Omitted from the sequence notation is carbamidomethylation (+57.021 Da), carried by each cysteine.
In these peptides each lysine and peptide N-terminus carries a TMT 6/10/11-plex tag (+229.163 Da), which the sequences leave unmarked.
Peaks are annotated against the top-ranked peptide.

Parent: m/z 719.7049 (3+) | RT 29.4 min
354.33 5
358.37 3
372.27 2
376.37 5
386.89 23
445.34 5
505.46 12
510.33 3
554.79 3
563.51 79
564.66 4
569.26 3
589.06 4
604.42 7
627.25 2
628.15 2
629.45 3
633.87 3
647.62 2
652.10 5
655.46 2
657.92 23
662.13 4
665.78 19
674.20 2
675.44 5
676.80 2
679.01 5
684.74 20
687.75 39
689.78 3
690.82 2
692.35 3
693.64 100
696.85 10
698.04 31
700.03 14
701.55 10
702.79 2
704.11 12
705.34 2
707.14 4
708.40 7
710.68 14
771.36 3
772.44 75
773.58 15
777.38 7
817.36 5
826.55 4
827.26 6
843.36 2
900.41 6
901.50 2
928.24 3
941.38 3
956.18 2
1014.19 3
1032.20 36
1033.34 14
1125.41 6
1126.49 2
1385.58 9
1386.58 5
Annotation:
376.37	y1
505.46	y2
604.42	y3
675.44	y4
772.44	y5
386.89	y5^2
843.36	y6
563.51	y9^2
627.25	y10^2
445.34	b2
817.36	b5
1032.20	b7
657.92	b10^2
1385.58	b11
693.64	b11^2
777.38	b13^2
684.74	b11-18^2 or b11-17^2
773.58	y5+i
1033.34	b7+i
1386.58	b11+i
Peptide call: QSPDCSQPQGAPAVEK [99%]
PTMs: only the fixed ones | Precursor error: -0.4 ppm | Bonds covered: 10 of 15 | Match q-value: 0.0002 | Protein: Zinc finger protein 445 (ZNF445, P59923) | Taxon: Homo sapiens | Measured neutral mass: 2156.093 Da | Order not shown by the fragments: Q1-S2, P3-C5, P8-G10

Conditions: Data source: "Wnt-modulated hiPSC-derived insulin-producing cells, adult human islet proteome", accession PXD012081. Species: Homo sapiens. Sample details: run type: fraction series; material: hiPSC-derived pancreatic endocrine cells and adult pancreatic islets (mixed in TMT pool); extract: basic pH reversed-phase peptide fraction. Proteins were proteolysed with trypsin. MS/MS on Orbitrap Fusion, fragmentation by CID. MS2 resolution: low (0.5 m/z tolerance).